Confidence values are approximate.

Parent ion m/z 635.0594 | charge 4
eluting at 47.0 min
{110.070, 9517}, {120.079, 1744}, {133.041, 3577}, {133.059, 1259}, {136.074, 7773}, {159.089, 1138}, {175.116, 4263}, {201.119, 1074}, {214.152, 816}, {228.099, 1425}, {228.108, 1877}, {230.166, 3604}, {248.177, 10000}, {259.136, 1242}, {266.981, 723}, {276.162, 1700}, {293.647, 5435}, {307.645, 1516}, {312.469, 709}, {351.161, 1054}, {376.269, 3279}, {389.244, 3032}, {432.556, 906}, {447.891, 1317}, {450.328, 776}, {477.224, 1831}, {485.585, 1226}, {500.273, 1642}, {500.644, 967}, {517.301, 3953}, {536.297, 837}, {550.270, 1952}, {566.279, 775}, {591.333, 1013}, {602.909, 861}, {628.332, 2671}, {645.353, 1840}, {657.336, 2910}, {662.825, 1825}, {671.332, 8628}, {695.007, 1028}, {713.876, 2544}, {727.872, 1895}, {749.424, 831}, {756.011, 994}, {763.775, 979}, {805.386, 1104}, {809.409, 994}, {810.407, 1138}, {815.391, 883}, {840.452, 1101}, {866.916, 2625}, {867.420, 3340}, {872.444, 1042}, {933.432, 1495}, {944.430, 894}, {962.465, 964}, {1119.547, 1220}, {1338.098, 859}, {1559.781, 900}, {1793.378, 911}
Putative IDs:
- (tmt)-SC(cam)HSLERIELYDC(cam)QQITR, 0.99
Modified residues: a TMT 6/10/11-plex tag on the N-terminus, carbamidomethylation on C2 and carbamidomethylation on C13 | Chemical formula: C103[13C]4H174N31[15N]O35S2 | Theoretical neutral mass: 2536.2365 Da | From protein: F-box/LRR-repeat protein 20 (Fbxl20, Q9CZV8) | Residues: 377-394 | Taxon: Mus musculus
What each peak is: 175.116: y1; 276.162: y2; 389.244: y3; 517.301: y4; 645.353: y5; 805.386: y6; 962.465: y15^2; 477.224: b2; 307.645: b3^2; 351.161: b4^2; 550.270: b7^2; 671.332: b9^2; 447.891: b9^3; 727.872: b10^2; 485.585: b10^3; 809.409: b11^2; 866.916: b12^2; 259.136: y2-NH3; 500.273: y4-NH3; 628.332: y5-NH3; 662.825: b9-NH3^2; 201.119: internal SL; 110.070: immonium H; 133.041: immonium C(cam); 136.074: immonium Y; 230.166: whole tag; 867.420: b12^2 13C

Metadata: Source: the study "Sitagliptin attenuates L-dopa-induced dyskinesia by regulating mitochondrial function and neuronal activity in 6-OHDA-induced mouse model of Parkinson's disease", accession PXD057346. Sample organism: Mus musculus. Experimental condition: run type: fraction series; material: striatum; mixed conditions: vehicle + L-dopa and sitagliptin + L-dopa; fraction: fraction 07. Proteolytic enzyme: trypsin. Fragmentation by HCD; spectra measured on Orbitrap Exploris 240.